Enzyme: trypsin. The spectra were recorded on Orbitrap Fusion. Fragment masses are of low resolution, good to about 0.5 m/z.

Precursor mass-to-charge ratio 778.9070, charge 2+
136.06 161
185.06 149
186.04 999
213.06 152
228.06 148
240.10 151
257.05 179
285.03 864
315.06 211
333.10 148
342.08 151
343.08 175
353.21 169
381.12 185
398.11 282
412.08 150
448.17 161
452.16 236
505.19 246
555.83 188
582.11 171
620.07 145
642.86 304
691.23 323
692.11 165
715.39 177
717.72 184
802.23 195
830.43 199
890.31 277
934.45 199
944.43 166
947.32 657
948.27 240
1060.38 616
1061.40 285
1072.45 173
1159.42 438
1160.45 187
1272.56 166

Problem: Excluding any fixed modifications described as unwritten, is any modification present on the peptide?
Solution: No, there is none to report.

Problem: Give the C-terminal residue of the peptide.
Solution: Residue: lysine (K).

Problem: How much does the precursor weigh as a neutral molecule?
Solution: 1555.799 Da, the result of (m/z minus 1.00728) times 2.

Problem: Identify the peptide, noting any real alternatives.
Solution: ANVIVIGAQWGDEGK
Posterior probability: 99%

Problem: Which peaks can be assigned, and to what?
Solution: 333.10 = y3; 448.17 = y4; 505.19 = y5; 691.23 = y6; 890.31 = y8; 947.32 = y9; 1060.38 = y10; 1159.42 = y11; 1272.56 = y12; 186.04 = b2; 285.03 = b3; 398.11 = b4; 315.06 = y3-H2O; 802.23 = y7-NH3; 381.12 = b4-NH3; 257.05 = a3; 692.11 = y6 isotope; 948.27 = y9 isotope; 1061.40 = y10 isotope; 1160.45 = y11 isotope

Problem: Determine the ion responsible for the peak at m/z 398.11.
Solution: Assignment for m/z 398.11: b4, i.e. the first 4 residues (ANVI), charge 1+.